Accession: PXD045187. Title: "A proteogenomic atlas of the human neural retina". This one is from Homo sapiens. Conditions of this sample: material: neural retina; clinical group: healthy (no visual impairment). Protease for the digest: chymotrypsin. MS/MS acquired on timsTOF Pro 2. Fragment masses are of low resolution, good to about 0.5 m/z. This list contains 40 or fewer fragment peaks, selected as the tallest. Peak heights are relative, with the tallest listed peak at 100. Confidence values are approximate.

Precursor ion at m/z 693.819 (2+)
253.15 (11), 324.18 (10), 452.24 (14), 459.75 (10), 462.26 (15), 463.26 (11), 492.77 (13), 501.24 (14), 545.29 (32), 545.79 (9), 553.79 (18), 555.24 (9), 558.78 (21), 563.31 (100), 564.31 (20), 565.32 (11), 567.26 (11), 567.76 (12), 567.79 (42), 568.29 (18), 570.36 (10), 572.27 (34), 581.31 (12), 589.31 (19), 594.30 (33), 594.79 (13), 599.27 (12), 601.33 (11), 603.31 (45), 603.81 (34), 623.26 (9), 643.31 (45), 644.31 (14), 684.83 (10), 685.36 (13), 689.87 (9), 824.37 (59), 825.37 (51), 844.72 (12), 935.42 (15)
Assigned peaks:
253.15 y2+ +AY
324.18 y3+ +A
452.24 y4+ +Q
599.27 y5+ +M[+15.9949]
824.37 y7+ +PQ
462.26 b4+
563.31 b5+ +T
935.42 b8+ +PQM[+15.9949]
567.79 b10++ +QA
603.31 b11++ +A
581.31 y5-H2O+
545.29 b5-H2O+
643.31 b6-NH3+
684.83 precursor-H2O++
564.31 b5+ M+1
644.31 b6-NH3+ M+1
Putative peptide: GKEFTPQM[+15.9949]QAAY
Assignment confidence: very high
Elemental formula: C61H91N15O20S | Monoisotopic mass: 1385.6286 Da | Intensity explained: 53% | Cleavages seen: 7 of 11 | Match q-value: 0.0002 | Protein match: Hemoglobin subunit delta (HBD, P02042) | Precursor neutral mass: 1385.623 Da